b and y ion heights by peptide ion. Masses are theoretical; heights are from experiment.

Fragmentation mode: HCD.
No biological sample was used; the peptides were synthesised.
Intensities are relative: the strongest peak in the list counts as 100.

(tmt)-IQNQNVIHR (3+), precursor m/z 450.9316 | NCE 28
(156.59,6) y2²⁺|(175.12,26) y1|
(213.13,8) y3²⁺|(262.67,6) y4²⁺|
(312.18,44) y2|(319.69,4) y5²⁺|
(343.25,46) b1|(383.72,5) y6²⁺|
(425.26,100) y3|(440.74,2) y7²⁺|
(471.31,61) b2|(524.33,42) y4|
(585.36,33) b3|(588.84,1) b8²⁺|
(638.37,44) y5|(713.41,16) b4|
(766.43,4) y6|(827.46,19) b5|
(926.53,4) b6|(1039.61,2) b7

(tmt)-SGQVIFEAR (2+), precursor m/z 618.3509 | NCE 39
(175.12,49) y1|(246.16,100) y2|
(317.20,11) b1|(374.22,6) b2|
(375.20,3) y3|(502.28,38) b3|
(522.27,6) y4|(601.35,58) b4|
(635.35,6) y5|(714.43,35) b5|
(734.42,4) y6|(861.50,12) b6|
(919.50,7) y8|(990.55,16) b7|
(1061.58,6) b8

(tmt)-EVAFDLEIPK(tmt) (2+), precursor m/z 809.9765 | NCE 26
(359.21,16) b1|(376.28,4) y1|
(458.28,17) b2|(473.33,100) y2|
(529.32,17) b3|(586.41,17) y3|
(676.39,11) b4|(715.46,9) y4|
(791.41,41) b5|(828.54,30) y5|
(904.50,12) b6|(943.57,11) y6|
(1033.54,40) b7|(1090.63,9) y7|
(1146.62,54) b8|(1161.67,12) y8|
(1260.74,8) y9